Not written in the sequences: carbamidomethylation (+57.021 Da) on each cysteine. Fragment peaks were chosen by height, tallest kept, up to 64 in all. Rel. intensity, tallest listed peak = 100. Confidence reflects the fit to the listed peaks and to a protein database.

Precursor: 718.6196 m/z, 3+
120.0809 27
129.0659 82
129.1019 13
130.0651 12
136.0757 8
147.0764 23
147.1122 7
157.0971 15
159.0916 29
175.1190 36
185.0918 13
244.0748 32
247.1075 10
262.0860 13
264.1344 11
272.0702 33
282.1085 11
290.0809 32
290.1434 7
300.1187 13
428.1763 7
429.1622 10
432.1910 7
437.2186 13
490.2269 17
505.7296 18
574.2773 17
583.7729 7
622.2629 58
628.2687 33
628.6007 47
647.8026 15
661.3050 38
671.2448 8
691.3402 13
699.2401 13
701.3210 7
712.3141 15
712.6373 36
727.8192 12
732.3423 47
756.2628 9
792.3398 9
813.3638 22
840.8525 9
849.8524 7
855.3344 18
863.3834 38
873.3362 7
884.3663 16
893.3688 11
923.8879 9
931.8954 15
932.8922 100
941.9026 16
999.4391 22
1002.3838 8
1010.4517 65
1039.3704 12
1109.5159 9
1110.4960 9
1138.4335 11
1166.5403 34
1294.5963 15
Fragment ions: no ion series assigned
Assignment: no reliable match
Precursor neutral mass: 2152.837 Da

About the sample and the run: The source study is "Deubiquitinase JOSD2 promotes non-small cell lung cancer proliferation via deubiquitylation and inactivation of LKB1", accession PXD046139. organism=Homo sapiens. Sample details: material: cell lysate affinity pull-down. The protein sample was treated with trypsin for digestion. Spectra from Q Exactive Plus, fragmentation method HCD.